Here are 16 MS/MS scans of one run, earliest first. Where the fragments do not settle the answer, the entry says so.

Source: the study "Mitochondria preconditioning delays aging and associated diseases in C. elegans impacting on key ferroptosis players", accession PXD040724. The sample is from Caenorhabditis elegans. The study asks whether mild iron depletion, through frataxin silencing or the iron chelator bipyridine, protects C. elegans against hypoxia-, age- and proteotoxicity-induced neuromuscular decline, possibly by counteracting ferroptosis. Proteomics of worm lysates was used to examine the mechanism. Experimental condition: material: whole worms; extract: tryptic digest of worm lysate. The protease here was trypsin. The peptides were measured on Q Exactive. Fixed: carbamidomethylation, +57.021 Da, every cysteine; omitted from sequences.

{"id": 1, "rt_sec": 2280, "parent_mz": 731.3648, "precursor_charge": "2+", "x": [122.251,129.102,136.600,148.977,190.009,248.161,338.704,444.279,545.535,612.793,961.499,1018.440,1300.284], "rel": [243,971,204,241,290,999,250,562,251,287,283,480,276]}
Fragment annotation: {"y(2)+ +TK": 248.16, "y(4)+ +PV": 444.28, "y(8)+": 961.50, "b(9)+": 1018.44, "y(1)-H2O+": 129.10}
Assignment: GGEKETEWTPVTK
Reliability: probable
Mass error: +0.2 ppm
From protein: Small ribosomal subunit protein uS5 (rps-2, P51403)
Measured neutral mass: 1460.715 Da

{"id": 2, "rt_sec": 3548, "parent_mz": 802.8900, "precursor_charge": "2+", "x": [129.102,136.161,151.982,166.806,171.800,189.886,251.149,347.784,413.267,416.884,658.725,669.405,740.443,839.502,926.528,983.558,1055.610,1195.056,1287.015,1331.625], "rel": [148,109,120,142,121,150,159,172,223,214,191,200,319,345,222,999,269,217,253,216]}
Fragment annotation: {"y(6)+": 669.41, "y(7)+ +A": 740.44, "y(8)+ +V": 839.50, "y(9)+ +S": 926.53, "y(10)+ +G": 983.56, "b(14)+": 1331.63}
Assignment: MCGTTAGSVAPVAQVR
Reliability: probable
Mass error: -9.7 ppm
From protein: ShKT domain-containing protein (tyr-4, O01497)
Measured neutral mass: 1603.765 Da

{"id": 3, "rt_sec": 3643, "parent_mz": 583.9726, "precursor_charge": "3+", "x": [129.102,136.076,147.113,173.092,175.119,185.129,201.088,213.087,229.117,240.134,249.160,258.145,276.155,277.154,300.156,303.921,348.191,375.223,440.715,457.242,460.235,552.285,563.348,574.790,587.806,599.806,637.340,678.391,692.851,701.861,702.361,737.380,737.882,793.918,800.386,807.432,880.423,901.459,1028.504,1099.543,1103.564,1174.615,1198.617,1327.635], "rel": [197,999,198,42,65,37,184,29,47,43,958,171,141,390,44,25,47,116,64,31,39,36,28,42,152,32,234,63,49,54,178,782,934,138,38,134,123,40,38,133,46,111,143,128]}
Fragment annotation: {"y(1)+ +K": 147.11, "y(2)+ +E": 276.16, "y(3)+ +V": 375.22, "y(10)+": 1103.56, "y(10)++": 552.29, "y(11)+ +A": 1174.62, "y(11)++": 587.81, "y(12)++ +V": 637.34, "y(13)++ +E": 701.86, "y(14)++ +A": 737.38, "y(15)++ +L": 793.92, "b(2)+ +YL": 277.15, "b(3)+ +A": 348.19, "b(14)++": 737.88, "y(1)-H2O+": 129.10, "y(2)-H2O+": 258.15, "y(13)-H2O++": 692.85, "a(2)+": 249.16, "internal AE-CO": 173.09, "internal LA": 185.13, "internal AE": 201.09, "internal EV": 229.12, "internal AEV": 300.16, "Y immonium": 136.08}
Assignment: YLAEVASEDRAAVVEK
Reliability: confident
Mass error: +0.9 ppm
From protein: 14-3-3-like protein 1 (par-5, P41932)
Measured neutral mass: 1748.896 Da

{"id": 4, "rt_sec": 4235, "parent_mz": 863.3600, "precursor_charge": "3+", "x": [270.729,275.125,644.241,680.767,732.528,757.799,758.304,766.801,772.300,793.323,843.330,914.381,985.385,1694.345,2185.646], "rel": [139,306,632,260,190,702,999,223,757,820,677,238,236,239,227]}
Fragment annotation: {"y(6)+": 644.24, "y(8)+ +GA": 772.30, "y(9)+ +A": 843.33, "y(10)+ +A": 914.38, "b(2)+ +HH": 275.13, "b(11)++": 680.77, "b(13)++ +AT": 766.80, "b(13)-H2O++": 757.80, "b(14)-H2O++": 793.32, "b(13)-H2O++ M+1": 758.30}
Assignment: HHPELEDDEEEATAAAAGAGGNMEH
Reliability: probable
Mass error: +2.5 ppm
From protein: Protein phosphatase inhibitor 2 (szy-2, Q9N537)
Measured neutral mass: 2587.058 Da

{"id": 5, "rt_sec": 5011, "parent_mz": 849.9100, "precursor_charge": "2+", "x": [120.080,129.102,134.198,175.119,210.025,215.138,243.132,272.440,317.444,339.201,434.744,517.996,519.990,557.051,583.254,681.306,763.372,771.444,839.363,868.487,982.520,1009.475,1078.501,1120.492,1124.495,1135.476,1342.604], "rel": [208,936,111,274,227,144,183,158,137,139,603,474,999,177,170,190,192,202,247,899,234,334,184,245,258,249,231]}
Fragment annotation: {"y(4)+": 583.25, "y(6)+ +QQ": 839.36, "y(8)+ +AV": 1009.48, "y(9)+ +D": 1124.50, "y(11)+ +FA": 1342.60, "y(1)-H2O+": 129.10, "b(3)-H2O+": 339.20, "F immonium": 120.08}
Assignment: KVEFADAVQQCFEK
Reliability: probable
Mass error: -1.7 ppm
From protein: GILT-like protein F37H8.5 (F37H8.5, O17861)
Measured neutral mass: 1697.805 Da

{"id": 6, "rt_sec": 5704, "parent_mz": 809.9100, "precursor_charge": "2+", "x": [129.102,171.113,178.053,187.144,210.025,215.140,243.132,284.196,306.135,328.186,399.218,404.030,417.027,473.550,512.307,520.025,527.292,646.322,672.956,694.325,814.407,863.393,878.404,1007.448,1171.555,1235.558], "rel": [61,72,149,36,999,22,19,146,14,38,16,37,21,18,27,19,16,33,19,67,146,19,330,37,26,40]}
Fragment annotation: {"y(8)+": 878.40, "y(9)+ +E": 1007.45, "y(11)+ +DL": 1235.56, "b(2)+ +AV": 171.11, "b(3)+ +L": 284.20, "y(8)-CH4SO+": 814.41, "y(11)-CH4SO+": 1171.56, "internal LVD": 328.19}
Assignment: AVLVDLEPGTM[+15.9949]DSVR picked at isotope +1
Reliability: likely
Measured neutral mass: 1617.805 Da (M+1 peak)

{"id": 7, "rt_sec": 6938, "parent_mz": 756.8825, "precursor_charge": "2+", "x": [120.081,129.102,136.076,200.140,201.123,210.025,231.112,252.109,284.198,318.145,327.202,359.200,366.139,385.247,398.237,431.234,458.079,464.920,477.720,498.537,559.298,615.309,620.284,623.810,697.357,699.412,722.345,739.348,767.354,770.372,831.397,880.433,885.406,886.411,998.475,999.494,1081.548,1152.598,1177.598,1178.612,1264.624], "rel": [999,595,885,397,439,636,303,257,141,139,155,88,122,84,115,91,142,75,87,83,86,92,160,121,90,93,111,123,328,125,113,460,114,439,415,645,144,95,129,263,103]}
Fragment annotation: {"y(6)+": 620.28, "y(7)+ +F": 767.35, "y(8)+ +L": 880.43, "y(11)+ +PSI": 1177.60, "y(12)+ +S": 1264.62, "y(1)-H2O+": 129.10, "y(2)-NH3+": 201.12, "y(12)-H2O++": 623.81, "b(2)-H2O+": 231.11, "b(3)-H2O+": 318.15, "b(6)-H2O+": 615.31, "F immonium": 120.08}
Assignment: FTSPSILFTDADAK
Reliability: probable
Mass error: -0.2 ppm
From protein: Large ribosomal subunit protein uL3m (mrps-18C, P49404)
Measured neutral mass: 1511.750 Da

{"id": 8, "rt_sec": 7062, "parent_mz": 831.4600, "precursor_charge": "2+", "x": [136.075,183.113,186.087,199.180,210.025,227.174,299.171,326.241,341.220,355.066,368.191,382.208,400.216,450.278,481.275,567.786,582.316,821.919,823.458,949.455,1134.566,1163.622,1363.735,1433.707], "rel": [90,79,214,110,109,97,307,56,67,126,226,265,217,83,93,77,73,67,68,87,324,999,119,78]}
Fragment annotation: {"y(3)+ +FRK": 450.28, "y(10)+": 1163.62, "y(10)++": 582.32, "y(12)+ +TV": 1363.74, "b(2)+ +NA": 186.09, "b(3)+ +I": 299.17, "b(4)+ +T": 400.22, "b(4)-H2O+": 382.21, "b(5)-H2O+": 481.28}
Assignment: NAITVPMSALVDFRK
Reliability: probable
Mass error: +5.0 ppm
From protein: Transcriptional activator plp-1 (plp-1, Q94230)
Measured neutral mass: 1660.905 Da

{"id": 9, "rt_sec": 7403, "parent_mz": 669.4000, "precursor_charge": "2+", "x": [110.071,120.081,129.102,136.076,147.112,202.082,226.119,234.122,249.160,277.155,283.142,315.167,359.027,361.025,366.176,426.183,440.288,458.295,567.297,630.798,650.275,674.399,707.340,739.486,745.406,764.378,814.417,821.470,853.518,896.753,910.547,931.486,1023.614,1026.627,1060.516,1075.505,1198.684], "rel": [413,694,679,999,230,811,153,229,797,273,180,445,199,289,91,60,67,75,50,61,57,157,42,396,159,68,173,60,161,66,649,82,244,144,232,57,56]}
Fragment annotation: {"y(7)+": 739.49, "y(8)+ +N": 853.52, "y(9)+ +G": 910.55, "y(10)+ +I": 1023.61, "b(2)+ +SN": 202.08, "b(3)+ +I": 315.17}
Assignment: SNIIGNPLAIVAR
Reliability: probable
Mass error: +2.1 ppm
From protein: Hemicentin (him-4, G5EG33)
Measured neutral mass: 1336.785 Da

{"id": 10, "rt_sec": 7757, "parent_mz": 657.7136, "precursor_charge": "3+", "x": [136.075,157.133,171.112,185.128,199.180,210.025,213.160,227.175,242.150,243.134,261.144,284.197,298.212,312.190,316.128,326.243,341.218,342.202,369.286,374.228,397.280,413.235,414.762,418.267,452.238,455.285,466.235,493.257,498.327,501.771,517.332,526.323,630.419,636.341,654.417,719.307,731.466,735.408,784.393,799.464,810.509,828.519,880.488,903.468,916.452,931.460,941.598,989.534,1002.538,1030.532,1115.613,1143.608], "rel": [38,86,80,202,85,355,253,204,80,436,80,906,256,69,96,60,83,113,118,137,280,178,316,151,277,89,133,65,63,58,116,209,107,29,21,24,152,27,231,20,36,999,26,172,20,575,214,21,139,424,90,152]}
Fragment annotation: {"y(4)+": 418.27, "y(5)+ +V": 517.33, "y(6)+ +I": 630.42, "y(7)+ +T": 731.47, "y(8)+ +P": 828.52, "y(8)++": 414.76, "y(9)+ +L": 941.60, "b(2)+ +VL": 213.16, "b(3)+ +E": 342.20, "b(7)+": 784.39, "b(8)+ +F": 931.46, "b(8)++": 466.24, "b(9)+ +V": 1030.53, "b(10)+ +L": 1143.61, "y(8)-H2O+": 810.51, "a(8)+": 903.47, "a(9)+": 1002.54, "a(10)+": 1115.61, "internal GL": 171.11, "internal LE": 243.13, "internal LPT": 312.19}
Assignment: VLERDGNFVLPTIVTGLK
Reliability: confident
Mass error: -0.6 ppm
From protein: Putative aldehyde dehydrogenase family 7 member A1 homolog (alh-9, P46562)
Measured neutral mass: 1970.119 Da

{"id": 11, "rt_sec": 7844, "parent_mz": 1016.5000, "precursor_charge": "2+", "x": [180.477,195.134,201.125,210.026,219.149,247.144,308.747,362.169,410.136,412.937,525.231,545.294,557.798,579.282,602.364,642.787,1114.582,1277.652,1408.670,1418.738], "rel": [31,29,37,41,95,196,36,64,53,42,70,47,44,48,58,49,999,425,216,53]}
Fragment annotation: {"y(5)+": 602.36, "y(10)+": 1114.58, "y(10)++": 557.80, "y(11)+ +Y": 1277.65, "y(12)+ +M": 1408.67, "b(2)+ +VF": 247.14, "a(2)+": 219.15, "internal VT": 201.13, "internal FVD": 362.17, "internal DYM": 410.14, "internal FVDY": 525.23}
Assignment: VFVDYMYPTAQDVTNIR
Reliability: probable
Mass error: +4.1 ppm
From protein: Peptidase_M13_N domain-containing protein (nep-17, O45569)
Measured neutral mass: 2030.985 Da

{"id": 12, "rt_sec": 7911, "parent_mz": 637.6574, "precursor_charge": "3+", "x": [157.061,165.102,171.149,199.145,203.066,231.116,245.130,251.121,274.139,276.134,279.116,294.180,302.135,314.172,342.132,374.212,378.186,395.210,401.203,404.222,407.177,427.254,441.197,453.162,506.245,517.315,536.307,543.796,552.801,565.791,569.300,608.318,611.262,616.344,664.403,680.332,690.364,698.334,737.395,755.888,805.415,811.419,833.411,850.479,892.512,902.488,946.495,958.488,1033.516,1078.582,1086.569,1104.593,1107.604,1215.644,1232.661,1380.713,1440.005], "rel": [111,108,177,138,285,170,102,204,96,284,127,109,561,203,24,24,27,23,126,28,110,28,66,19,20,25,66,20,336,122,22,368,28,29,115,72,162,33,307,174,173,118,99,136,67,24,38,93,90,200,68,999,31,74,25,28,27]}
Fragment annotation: {"y(2)+ +FK": 294.18, "y(4)+ +EI": 536.31, "y(5)+ +K": 664.40, "y(7)+ +EV": 892.51, "y(9)+ +PD": 1104.59, "y(9)++": 552.80, "y(10)+ +Q": 1232.66, "y(11)++ +F": 690.36, "y(12)++ +M": 755.89, "y(13)++ +V": 805.42, "b(2)+ +SD": 203.07, "b(3)+ +V": 302.14, "b(4)+ +V": 401.20, "y(9)-H2O++": 543.80, "y(10)-NH3++": 608.32, "a(3)+": 274.14, "internal VV-CO": 171.15, "internal VV": 199.15, "internal VM": 231.12, "internal MF-CO": 251.12, "internal FQ": 276.13, "internal MF": 279.12, "internal DVV": 314.17, "internal PDE": 342.13, "internal VMF": 378.19, "internal MFQ": 407.18, "internal PDEV": 441.20, "internal VMFQ": 506.25, "internal PDEVKE": 698.33}
Assignment: SDVVMFQPDEVKEIFK
Reliability: confident
Mass error: +0.4 ppm
From protein: Up-regulated in Daf-2 domain-containing protein (pud-1.2, G5EET8)
Measured neutral mass: 1909.950 Da

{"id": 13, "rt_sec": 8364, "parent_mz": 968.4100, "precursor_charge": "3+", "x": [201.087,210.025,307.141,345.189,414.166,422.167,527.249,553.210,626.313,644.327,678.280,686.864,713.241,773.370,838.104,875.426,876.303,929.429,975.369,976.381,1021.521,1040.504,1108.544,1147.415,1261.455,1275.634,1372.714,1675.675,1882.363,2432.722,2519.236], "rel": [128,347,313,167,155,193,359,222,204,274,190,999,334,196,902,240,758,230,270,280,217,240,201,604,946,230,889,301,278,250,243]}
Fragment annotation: {"y(2)+ +CK": 307.14, "y(3)+ +D": 422.17, "y(4)+ +M": 553.21, "y(5)+ +C": 713.24, "y(6)+ +Y": 876.30, "y(7)+ +V": 975.37, "y(9)+ +GD": 1147.42, "y(10)+ +N": 1261.46, "b(7)+": 644.33, "b(8)+ +E": 773.37, "b(5)-H2O+": 414.17, "b(6)-H2O+": 527.25, "b(7)-H2O+": 626.31, "internal AE": 201.09, "y(7)+ M+1": 976.38}
Assignment: GSDATLVEINPMAEDVNGDVYCMDCK
Reliability: probable
Mass error: -1.6 ppm
From protein: Succinate--CoA ligase [ADP-forming] subunit beta, mitochondrial (suca-1, P53588)
Measured neutral mass: 2902.208 Da

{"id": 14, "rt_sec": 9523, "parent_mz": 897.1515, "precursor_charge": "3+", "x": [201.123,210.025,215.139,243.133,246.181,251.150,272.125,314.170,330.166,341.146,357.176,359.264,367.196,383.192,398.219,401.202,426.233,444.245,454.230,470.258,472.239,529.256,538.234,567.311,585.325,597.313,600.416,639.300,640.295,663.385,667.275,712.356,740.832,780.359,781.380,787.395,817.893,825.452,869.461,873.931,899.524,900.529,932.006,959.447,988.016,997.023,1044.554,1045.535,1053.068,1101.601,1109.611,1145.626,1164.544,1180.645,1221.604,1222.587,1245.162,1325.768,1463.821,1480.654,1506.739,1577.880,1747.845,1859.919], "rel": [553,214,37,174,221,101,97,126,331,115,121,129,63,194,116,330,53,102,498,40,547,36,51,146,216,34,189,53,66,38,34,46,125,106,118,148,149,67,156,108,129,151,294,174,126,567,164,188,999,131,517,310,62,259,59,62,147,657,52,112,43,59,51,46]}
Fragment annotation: {"y(2)+ +VK": 246.18, "y(3)+ +I": 359.26, "y(5)+ +QL": 600.42, "y(12)+": 1325.77, "y(12)++": 663.39, "y(17)++": 932.01, "y(19)++ +LE": 1053.07, "y(20)++ +I": 1109.61, "y(22)++ +AA": 1180.65, "y(23)++ +E": 1245.16, "b(2)+ +SL": 201.12, "b(3)+ +E": 330.17, "b(4)+ +A": 401.20, "b(5)+ +A": 472.24, "b(6)+ +I": 585.33, "b(19)++": 988.02, "b(20)++ +D": 1045.54, "y(19)-NH3++": 1044.55, "b(4)-H2O+": 383.19, "b(5)-H2O+": 454.23, "b(6)-H2O+": 567.31, "a(5)+": 444.25, "internal LE-CO": 215.14, "internal LE": 243.13, "internal EAA": 272.13, "internal LEA": 314.17, "internal LEN": 357.18, "internal ILEN": 470.26}
Assignment: SLEAAILENTANHPSAELLDQLIVK
Reliability: probable
Mass error: -0.3 ppm
From protein: Uncharacterized protein C05D11.1 (C05D11.1, P48053)
Measured neutral mass: 2688.433 Da

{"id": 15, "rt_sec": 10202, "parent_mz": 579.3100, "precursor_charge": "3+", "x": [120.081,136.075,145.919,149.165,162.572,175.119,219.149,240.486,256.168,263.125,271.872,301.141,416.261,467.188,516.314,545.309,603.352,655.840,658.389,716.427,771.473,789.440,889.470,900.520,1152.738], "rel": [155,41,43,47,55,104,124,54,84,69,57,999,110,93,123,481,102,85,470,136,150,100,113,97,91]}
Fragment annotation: {"y(1)+ +R": 175.12, "y(3)+ +QI": 416.26, "y(4)+ +E": 545.31, "y(5)+ +L": 658.39, "y(6)+ +L": 771.47, "y(7)+ +E": 900.52, "a(2)+": 219.15, "F immonium": 120.08}
Assignment: VFSTCIQELLEQIR
Reliability: probable
Mass error: +6.2 ppm
From protein: SUMO-activating enzyme subunit uba-2 (uba-2, Q9NAN1)
Measured neutral mass: 1734.908 Da

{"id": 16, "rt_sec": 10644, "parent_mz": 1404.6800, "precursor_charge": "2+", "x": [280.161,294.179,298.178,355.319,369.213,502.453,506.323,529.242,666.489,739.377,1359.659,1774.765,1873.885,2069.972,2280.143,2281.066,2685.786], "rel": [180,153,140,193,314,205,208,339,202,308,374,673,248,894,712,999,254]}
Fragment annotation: {"y(2)+ +FK": 294.18, "y(14)+": 1774.77, "y(17)+ +PVV": 2069.97, "b(3)+ +SPL": 298.18, "b(4)+ +A": 369.21, "b(5)+ +C": 529.24, "b(7)+ +PL": 739.38, "b(3)-H2O+": 280.16}
Assignment: SPLACPLPVVGQACPEENVFWYFK
Reliability: probable
Mass error: +0.1 ppm
From protein: Uncharacterized protein (CELE_F52A8.1, Q20637)
Measured neutral mass: 2807.345 Da